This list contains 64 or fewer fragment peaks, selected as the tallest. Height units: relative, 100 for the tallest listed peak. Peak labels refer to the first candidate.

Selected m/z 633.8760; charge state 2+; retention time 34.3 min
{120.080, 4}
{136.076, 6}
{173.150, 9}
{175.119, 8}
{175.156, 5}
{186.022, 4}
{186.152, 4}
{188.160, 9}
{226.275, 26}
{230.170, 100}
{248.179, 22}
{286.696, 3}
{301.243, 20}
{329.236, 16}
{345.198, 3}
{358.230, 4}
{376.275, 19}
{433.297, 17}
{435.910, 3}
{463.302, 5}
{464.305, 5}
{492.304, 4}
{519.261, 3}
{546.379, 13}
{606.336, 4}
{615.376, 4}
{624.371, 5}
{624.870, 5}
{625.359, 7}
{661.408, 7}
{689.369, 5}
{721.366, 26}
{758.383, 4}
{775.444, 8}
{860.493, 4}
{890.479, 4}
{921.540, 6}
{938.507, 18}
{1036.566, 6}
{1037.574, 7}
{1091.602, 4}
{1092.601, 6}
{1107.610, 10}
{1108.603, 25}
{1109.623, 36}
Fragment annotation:
ion	m/z
imm(Y)	136.076
intact tag	230.170
a1	301.243
b1	329.236
y1	376.275
y2	433.297
a2	464.305
b2	492.304
y3	546.379
b3	606.336
precursor-H2O^2	624.870
precursor-NH3^2	625.359
y4	661.408
b4	721.366
y5	775.444
y6	938.507
Peptide candidates:
1. [+229.1629]-VYNDIGK[+229.1629], probability 99%
Modifications: a TMT 6/10/11-plex tag on the N-terminus and a TMT 6/10/11-plex tag on K7
Chemical formula: C52[13C]8H97N11[15N]2O16
Precursor error: -0.9 ppm
Matched intensity: 54%
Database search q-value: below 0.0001
Protein match: Kinesin-like protein KIF1B (KIF1B, O60333)
Protein positions: 73-79
Measured neutral mass: 1265.737 Da

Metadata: Material from Homo sapiens was analysed. Recorded for this sample: strain: SaOS-2; material: osteosarcoma cells; tmt mix: MST4 overexpression and empty vector control, three replicates each. The digesting enzyme was trypsin. Acquisition: HCD on Orbitrap Fusion.